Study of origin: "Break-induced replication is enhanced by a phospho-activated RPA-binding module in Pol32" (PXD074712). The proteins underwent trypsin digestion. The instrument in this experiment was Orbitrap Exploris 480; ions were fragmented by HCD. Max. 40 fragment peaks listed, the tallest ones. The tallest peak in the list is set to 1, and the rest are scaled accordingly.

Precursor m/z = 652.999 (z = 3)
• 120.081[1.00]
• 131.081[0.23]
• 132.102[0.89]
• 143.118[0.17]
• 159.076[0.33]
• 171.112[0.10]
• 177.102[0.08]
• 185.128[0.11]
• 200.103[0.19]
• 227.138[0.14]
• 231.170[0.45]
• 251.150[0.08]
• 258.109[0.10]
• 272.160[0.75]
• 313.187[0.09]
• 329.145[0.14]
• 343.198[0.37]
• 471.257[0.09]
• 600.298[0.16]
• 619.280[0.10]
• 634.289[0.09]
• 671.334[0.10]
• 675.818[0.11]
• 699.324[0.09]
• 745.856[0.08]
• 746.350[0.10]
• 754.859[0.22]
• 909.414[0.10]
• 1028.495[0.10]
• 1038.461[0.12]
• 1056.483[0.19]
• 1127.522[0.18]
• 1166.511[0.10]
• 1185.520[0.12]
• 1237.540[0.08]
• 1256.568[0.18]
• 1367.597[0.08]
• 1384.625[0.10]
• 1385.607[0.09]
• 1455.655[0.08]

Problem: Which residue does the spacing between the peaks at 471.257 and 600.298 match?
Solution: The step is 129.041; glutamate (E) has residue mass 129.043 and matches it.

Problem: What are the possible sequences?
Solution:
1. SALAQEATQQHGTQGFAVL (confidence 99%)

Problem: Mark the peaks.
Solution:
120.081  imm F
132.102  y1
272.160  b3
231.170  y2
343.198  b4
159.076  b2
131.081  a2
754.859  b15^2+
200.103  int. AQ
143.118  int. AV-CO
600.298  b6
329.145  int. AQE
185.128  int. AL
258.109  int. QE
746.350  b15-NH3^2+
171.112  int. AV
671.334  b7
1028.495  b10
313.187  int. LAQ
471.257  b5
745.856  b15-H2O^2+

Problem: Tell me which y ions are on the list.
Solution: y1 and y2.

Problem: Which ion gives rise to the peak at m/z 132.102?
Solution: m/z 132.102: y1, the last residue (L), charge 1+.

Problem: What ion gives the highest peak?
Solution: That's imm F at m/z 120.081, in other words the immonium ion of phenylalanine.